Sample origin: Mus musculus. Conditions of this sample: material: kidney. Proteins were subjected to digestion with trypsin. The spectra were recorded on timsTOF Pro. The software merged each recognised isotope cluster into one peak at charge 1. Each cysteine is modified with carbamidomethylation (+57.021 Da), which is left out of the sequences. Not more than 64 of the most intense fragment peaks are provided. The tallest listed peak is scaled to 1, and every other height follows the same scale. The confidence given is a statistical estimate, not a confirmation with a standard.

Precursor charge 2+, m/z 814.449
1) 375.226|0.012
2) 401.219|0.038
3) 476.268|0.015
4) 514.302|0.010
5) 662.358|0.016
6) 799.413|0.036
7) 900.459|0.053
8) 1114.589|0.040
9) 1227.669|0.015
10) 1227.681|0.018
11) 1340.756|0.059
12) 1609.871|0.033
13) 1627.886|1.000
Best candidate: TWLLK(+86.04)THWTLDK
Conf.: highly likely, 90%
Other possibilities: none
Calculated monoisotopic mass: 1626.8770 Da
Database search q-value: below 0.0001
Source protein: Fermitin family homolog 2 (Fermt2, Q8CIB5)
Location: 70-81
Species: Mus musculus
Neutral mass: 1626.883 Da
Residues the ladder does not order: T1-W2, L10-K12
Peaks accounted for: 375.226 (y3), 401.219 (b3), 476.268 (y4), 514.302 (b4), 662.358 (y5), 799.413 (y6), 900.459 (y7), 1114.589 (y8), 1227.669 (y9), 1340.756 (y10), 1627.886 (parent)